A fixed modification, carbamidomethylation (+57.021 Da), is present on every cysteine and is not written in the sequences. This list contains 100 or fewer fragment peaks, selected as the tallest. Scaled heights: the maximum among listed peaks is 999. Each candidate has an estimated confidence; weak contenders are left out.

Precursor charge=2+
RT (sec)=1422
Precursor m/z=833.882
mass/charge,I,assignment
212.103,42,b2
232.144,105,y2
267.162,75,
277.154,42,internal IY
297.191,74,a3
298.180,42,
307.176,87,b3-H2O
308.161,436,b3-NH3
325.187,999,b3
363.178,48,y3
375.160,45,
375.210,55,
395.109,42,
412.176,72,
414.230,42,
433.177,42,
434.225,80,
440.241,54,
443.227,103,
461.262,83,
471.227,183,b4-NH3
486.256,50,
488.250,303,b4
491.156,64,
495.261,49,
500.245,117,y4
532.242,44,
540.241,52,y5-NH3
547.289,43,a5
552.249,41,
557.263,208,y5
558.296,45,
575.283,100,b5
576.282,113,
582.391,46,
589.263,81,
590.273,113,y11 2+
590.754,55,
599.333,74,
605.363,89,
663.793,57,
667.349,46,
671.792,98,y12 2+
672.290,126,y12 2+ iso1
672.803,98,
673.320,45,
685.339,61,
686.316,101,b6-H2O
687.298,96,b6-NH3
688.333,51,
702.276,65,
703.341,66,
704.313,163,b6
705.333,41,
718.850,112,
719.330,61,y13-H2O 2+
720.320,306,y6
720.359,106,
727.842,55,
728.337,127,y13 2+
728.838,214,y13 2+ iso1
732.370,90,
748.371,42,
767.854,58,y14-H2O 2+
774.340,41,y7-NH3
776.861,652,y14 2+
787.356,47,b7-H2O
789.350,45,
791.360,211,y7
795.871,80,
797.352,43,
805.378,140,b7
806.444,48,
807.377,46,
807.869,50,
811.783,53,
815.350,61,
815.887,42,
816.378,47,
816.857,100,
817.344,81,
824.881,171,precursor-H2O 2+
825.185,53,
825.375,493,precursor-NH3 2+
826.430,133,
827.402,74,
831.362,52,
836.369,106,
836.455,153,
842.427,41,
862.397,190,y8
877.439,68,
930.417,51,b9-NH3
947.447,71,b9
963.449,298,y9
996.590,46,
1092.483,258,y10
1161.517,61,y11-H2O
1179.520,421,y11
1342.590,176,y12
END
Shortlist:
  NPIYSETAAYGHMGR (0.99)
Molecular formula: C72H107N21O23S
Backbone bonds with an ion: 13 of 14
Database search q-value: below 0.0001
Protein: S-adenosylmethionine synthase (metK, A0AAC9GIJ6)
Location: 361-375
Residues the ladder does not order: G14-R15

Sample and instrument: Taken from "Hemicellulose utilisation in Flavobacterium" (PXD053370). Organism of origin: Flavobacterium sp. F52. Sample details: strain: DSM2064 (UW101); material: whole cells; medium: minimal A medium with xyloglucan. Proteolytic enzyme: trypsin. Run on Orbitrap Fusion.